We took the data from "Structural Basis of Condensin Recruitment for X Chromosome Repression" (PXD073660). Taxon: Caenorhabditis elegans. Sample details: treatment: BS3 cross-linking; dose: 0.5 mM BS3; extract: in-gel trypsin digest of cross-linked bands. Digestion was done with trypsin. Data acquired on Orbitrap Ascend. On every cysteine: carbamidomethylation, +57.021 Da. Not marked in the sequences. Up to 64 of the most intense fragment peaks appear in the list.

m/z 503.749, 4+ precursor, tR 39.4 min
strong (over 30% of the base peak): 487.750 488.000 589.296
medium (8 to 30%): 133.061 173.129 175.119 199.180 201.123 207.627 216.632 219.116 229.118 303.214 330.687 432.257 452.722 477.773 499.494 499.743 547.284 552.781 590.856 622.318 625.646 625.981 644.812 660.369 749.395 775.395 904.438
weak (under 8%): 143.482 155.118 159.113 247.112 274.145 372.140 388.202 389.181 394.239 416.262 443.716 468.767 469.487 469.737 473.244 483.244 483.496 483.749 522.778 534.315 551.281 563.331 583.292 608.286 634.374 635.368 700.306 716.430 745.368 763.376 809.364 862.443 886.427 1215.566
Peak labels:
488.000,prec-CH4SO^4+ 13C
487.750,prec-CH4SO^4+
589.296,y14^3+
547.284,y4
330.687,y5^2+
219.116,a2
775.395,y6
904.438,y7
207.627,y3-H2O^2+
552.781,y9^2+
432.257,y3
175.119,y1
499.743,prec-NH3^4+ 13C
499.494,prec-NH3^4+
622.318,y15^3+
216.632,y3^2+
303.214,y2
660.369,y5
452.722,y7^2+
551.281,y13^3+
443.716,y7-H2O^2+
274.145,y4^2+
388.202,y6^2+
247.112,b2
745.368,b6-CH4SO
886.427,y7-H2O
809.364,b6
Possible peptides: {"M(ox)VNYREVTVEDLDEKR": "secure, 99%"}
Formula: C84H138N24O31S
Monoisotopic mass: 2010.9681 Da
Protein: Chromosome condensation protein dpy-27 (dpy-27, P48996)
Residues the ladder does not order: Y4-E6, T8-V9